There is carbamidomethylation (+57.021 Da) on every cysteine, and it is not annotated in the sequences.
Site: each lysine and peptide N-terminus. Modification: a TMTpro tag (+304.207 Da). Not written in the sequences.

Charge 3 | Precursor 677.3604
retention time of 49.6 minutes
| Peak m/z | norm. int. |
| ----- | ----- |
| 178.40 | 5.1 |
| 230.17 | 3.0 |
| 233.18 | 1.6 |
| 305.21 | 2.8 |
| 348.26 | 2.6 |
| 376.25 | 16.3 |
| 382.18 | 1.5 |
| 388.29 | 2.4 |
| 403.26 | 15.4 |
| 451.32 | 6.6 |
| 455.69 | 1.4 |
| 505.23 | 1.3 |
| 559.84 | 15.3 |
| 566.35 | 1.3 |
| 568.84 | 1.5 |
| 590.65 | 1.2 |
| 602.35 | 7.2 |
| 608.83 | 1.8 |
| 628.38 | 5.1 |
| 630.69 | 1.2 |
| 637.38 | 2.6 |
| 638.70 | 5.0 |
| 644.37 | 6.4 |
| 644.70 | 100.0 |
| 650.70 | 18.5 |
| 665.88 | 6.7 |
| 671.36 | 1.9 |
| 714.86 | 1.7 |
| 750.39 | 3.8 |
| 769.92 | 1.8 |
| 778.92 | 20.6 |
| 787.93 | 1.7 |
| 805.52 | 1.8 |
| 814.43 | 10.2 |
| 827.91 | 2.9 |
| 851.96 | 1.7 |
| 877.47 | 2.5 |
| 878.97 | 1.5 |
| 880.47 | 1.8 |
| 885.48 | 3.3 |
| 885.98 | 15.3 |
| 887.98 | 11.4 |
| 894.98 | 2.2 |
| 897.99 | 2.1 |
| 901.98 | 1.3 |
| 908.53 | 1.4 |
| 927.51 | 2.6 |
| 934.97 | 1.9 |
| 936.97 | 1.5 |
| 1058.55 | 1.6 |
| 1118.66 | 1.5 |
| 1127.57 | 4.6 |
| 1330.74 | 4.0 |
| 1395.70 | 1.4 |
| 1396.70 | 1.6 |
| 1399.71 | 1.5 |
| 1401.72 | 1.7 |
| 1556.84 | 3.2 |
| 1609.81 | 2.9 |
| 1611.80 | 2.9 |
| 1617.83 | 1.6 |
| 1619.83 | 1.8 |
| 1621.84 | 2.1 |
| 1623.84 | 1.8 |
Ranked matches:
  APEPDLMS(ph)PTRK	0.99
Modified residues: phosphorylation on S8; Monoisotopic mass: 2029.0565 Da; Precursor error: +1.4 ppm; Explained intensity: 63%; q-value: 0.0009; Protein: Dedicator of cytokinesis protein 5 (DOCK5, Q9H7D0); Measured neutral mass: 2029.059 Da
Interpreted peaks:
- 305.21: intact tag
- 348.26: a1
- 376.25: b1
- 403.26: y4^2
- 451.32: y1
- 559.84: y7-H3PO4^2
- 602.35: b3
- 608.83: y7^2
- 644.70: p-H3PO4^3
- 665.88: y9-H3PO4^2
- 671.36: p-H2O^3
- 714.86: y9^2
- 778.92: y11-H3PO4^2
- 805.52: y4
- 814.43: b5
- 827.91: y11^2
- 927.51: b6
- 1058.55: b7
- 1118.66: y7-H3PO4
- 1127.57: b8-H3PO4
- 1330.74: y9-H3PO4
- 1556.84: y11-H3PO4

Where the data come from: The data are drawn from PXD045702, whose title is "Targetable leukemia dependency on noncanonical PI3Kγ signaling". organism=Homo sapiens. Conditions of this sample: extract: phosphopeptide enrichment (Fe-NTA). The proteins were cleaved with trypsin. Instrument used: Orbitrap Fusion Lumos. Fragmentation used: HCD.